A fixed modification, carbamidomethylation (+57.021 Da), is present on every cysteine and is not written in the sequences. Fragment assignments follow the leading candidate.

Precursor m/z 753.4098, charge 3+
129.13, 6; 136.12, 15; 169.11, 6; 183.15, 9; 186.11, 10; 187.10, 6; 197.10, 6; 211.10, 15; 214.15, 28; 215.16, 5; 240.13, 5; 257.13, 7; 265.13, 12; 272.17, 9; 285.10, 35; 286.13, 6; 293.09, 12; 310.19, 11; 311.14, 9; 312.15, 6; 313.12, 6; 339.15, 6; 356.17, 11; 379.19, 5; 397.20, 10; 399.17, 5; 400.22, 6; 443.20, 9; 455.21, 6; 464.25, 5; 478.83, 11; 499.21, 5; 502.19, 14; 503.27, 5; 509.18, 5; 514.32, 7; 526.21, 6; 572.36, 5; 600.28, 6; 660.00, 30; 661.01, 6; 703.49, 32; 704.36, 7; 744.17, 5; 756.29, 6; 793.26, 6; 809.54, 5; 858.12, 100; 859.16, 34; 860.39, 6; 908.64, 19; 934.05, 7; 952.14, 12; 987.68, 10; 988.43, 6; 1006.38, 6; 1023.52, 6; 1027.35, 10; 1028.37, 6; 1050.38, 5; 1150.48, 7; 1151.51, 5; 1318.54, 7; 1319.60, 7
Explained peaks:
| m/z | ion |
|---|---|
| 272.17 | y2 |
| 400.22 | y3 |
| 499.21 | y4 |
| 600.28 | y5 |
| 1150.48 | y11 |
| 1318.54 | y13 |
| 660.00 | y13^2+ |
| 703.49 | y14^2+ |
| 809.54 | y16^2+ |
| 858.12 | y17^2+ |
| 908.64 | y18^2+ |
| 952.14 | y19^2+ |
| 987.68 | y20^2+ |
| 214.15 | b2 |
| 285.10 | b3 |
| 356.17 | b4 |
| 443.20 | b5 |
| 197.10 | b2-NH3 |
| 339.15 | b4-NH3 |
| 526.21 | b6-H2O |
| 186.11 | a2 |
| 257.13 | a3 |
| 1151.51 | y11 13C |
| 1319.60 | y13 13C |
ID: VNAASTPLVSPAGSFSTATVKPR (99%)
Mods: none; Chemical formula: C99H164N28O32; Monoisotopic mass: 2257.2066 Da; Mass error: +0.4 ppm; Matched intensity: 54%; Cleavages seen: 13 of 22; Protein: Protein tramtrack, beta isoform (ttk, P17789); Protein positions: 398-420; Taxon: Drosophila melanogaster; Order taken from the database: V1-N2, L8-V9, P11-A12, G13-A18, P22-R23

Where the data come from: Species listed for the study: Drosophila melanogaster and Homo sapiens. Proteolysis: trypsin. Instrument of acquisition: Orbitrap Fusion. Low-resolution MS/MS; allow 0.5 m/z on fragment masses.